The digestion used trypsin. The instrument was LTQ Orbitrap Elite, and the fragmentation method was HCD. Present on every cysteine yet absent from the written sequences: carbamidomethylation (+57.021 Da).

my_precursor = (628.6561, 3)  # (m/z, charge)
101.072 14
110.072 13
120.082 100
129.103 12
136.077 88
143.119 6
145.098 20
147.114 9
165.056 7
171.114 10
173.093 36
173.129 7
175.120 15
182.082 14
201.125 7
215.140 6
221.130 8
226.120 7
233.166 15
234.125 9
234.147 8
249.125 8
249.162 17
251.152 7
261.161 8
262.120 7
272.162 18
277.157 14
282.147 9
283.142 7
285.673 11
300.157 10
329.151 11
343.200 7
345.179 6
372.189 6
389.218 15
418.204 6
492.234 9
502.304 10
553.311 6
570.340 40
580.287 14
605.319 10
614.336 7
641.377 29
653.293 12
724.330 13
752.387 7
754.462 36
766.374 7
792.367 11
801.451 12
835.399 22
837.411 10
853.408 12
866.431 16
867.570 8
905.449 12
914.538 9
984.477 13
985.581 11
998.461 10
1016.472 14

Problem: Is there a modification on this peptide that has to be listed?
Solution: None.

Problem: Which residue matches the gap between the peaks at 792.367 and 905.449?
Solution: With a residue mass of 113.084, leucine or isoleucine (L/I) matches the gap of 113.082.

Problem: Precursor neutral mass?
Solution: Evaluating 3 × (m/z − 1.00728) gives 1882.946 Da.

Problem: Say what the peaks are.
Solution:
147.114	y1
234.147	y2
492.234	y4
605.319	y5
752.387	y6
866.431	y7
201.125	b2
580.287	b5
792.367	b7
905.449	b8
129.103	y1-H2O
345.179	y3-H2O
173.093	y3-H2O++
173.129	a2
101.072	imm(Q)
110.072	imm(H)
120.082	imm(F)

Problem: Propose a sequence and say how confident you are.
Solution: LSNHQPDLINFLEESK
Certainty: confident, 99%
Could also be: nothing close
Probably mixed in: HLETGDLSYILAPQGLR (3+), giving y1 175.120, b2 251.152, y5 570.340, y6 641.377, b6 653.293, y7 754.462, b7 766.374, b8 853.408, b9 1016.472